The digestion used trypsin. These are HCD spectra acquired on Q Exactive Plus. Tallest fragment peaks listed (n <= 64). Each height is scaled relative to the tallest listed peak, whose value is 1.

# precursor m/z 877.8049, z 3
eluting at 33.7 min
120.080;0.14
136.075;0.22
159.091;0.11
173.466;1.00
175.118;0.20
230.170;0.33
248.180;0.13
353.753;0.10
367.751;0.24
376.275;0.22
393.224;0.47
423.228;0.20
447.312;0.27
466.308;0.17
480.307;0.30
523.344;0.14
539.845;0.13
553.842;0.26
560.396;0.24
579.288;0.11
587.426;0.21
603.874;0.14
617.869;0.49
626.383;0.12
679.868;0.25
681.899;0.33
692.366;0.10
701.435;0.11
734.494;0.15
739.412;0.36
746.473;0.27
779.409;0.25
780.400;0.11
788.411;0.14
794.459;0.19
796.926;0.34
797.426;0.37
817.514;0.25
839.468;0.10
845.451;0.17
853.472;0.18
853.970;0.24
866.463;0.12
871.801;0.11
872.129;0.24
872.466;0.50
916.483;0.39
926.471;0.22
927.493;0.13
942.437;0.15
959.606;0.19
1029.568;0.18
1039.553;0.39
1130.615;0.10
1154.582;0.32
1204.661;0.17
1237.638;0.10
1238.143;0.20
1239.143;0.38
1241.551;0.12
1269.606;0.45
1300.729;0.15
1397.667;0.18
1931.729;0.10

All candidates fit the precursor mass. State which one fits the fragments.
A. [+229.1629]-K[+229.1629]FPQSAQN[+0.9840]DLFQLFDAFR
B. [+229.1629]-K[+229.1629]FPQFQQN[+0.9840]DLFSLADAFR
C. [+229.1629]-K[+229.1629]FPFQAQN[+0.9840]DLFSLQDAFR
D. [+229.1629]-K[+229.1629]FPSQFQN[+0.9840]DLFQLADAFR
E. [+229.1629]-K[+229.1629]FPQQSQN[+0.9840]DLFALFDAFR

Final answer: B, [+229.1629]-K[+229.1629]FPQFQQN[+0.9840]DLFSLADAFR.

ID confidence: 99%
What each peak is: 120.080 imm. F, 175.118 y(1), 230.170 whole tag, 367.751 b(2)^2+, 393.224 y(3), 480.307 b(4)^2+, 553.842 b(5)^2+, 579.288 y(5), 587.426 b(1), 617.869 b(6)^2+, 681.899 b(7)^2+, 692.366 y(6), 734.494 b(2), 739.412 b(8)^2+, 779.409 y(7), 788.411 b(9)-NH3^2+, 796.926 b(9)^2+, 797.426 b(9)^2+ M+1, 853.472 b(10)^2+, 853.970 b(10)^2+ M+1, 871.801 precursor-H2O^3+, 872.129 precursor-NH3^3+, 872.466 precursor-NH3^3+ M+1, 926.471 y(8), 959.606 b(4), 1039.553 y(9), 1154.582 y(10), 1269.606 y(11), 1397.667 y(12)